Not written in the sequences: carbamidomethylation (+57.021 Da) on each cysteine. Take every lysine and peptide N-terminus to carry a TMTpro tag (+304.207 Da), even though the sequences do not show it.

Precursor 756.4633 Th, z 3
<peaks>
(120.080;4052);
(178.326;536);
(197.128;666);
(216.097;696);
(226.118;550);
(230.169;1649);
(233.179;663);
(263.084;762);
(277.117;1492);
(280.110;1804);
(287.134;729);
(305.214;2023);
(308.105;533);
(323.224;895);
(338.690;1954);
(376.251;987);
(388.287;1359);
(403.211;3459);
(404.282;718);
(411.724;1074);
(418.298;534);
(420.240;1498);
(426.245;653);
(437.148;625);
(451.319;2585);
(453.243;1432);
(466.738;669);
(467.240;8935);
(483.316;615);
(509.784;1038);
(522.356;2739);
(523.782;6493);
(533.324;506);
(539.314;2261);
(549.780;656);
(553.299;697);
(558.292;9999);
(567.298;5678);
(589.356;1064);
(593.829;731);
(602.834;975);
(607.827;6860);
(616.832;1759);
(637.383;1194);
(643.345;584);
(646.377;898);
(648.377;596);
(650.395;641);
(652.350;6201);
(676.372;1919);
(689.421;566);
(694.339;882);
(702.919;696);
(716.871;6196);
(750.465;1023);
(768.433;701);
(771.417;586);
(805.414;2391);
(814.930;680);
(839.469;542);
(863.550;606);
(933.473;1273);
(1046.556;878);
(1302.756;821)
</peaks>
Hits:
- DIKPDNLLLDAK (0.90)
Chemical formula: C84[13C]21H178N18[15N]6O29 | Calculated mass: 2266.3718 Da | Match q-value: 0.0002 | Source protein: Serine/threonine-protein kinase 38-like (STK38L, Q9Y2H1) | Location: 213-224 | Neutral mass: 2266.368 Da
What each peak is: 305.214 -> tag ion, 420.240 -> b1+, 451.319 -> y1+, 483.316 -> b3++, 522.356 -> y2+, 533.324 -> b2+, 589.356 -> b5++, 637.383 -> y3+, 646.377 -> b6++, 702.919 -> b7++, 750.465 -> y4+, 863.550 -> y5+, 1302.756 -> y9+

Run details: The biological source of the sample is Homo sapiens. The protease here was trypsin. Mass spectrometer Orbitrap Fusion Lumos, fragmentation HCD.